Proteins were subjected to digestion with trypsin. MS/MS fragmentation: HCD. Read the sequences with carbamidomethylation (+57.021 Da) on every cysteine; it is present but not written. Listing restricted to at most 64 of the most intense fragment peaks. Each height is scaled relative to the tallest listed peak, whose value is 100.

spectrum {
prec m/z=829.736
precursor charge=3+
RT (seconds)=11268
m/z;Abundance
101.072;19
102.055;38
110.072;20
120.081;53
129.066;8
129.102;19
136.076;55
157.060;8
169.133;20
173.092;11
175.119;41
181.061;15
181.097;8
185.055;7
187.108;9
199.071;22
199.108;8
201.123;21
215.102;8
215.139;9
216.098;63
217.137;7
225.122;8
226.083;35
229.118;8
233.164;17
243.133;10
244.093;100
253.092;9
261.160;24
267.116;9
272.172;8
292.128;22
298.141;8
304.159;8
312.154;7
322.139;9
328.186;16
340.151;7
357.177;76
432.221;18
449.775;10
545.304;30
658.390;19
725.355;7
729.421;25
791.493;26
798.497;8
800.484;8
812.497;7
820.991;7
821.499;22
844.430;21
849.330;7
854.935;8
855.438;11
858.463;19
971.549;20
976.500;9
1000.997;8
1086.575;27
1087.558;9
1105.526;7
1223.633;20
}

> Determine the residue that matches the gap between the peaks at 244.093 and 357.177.
Gap of 113.084 observed, consistent with residue mass 113.084 for leucine or isoleucine (L/I).

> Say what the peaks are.
y1+ at 175.119; y2+ at 304.159; y3+ at 432.221; y4+ at 545.304; y5+ at 658.390; y6+ at 729.421; y7+ at 858.463; y8+ at 971.549; y9+ at 1086.575; y10+ at 1223.633; y14++ at 854.935; b2+ at 244.093; b3+ at 357.177; y12-NH3++ at 725.355; b2-H2O+ at 226.083; b3-NH3+ at 340.151; a2+ at 216.098; internal-DL-CO at 201.123; internal-EL-CO at 215.139; internal-EL-H2O at 225.122; internal-DL at 229.118; internal-EL at 243.133; internal-DH at 253.092; internal-YQ at 292.128; imm Q at 101.072; imm E at 102.055; imm H at 110.072; imm Y at 136.076; y14++ iso1 at 855.438

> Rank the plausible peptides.
1) NELMYQLEQDHDLQ[+0.9840]AILQER - near certain, 99%

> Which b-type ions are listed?
b2 and b3.

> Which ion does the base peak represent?
Identity of m/z 244.093: b2+ - the first 2 residues (NE), charge 1+.

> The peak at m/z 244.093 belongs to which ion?
m/z: 244.093 | Ion: b2+ | Description: the first 2 residues (NE), charge 1+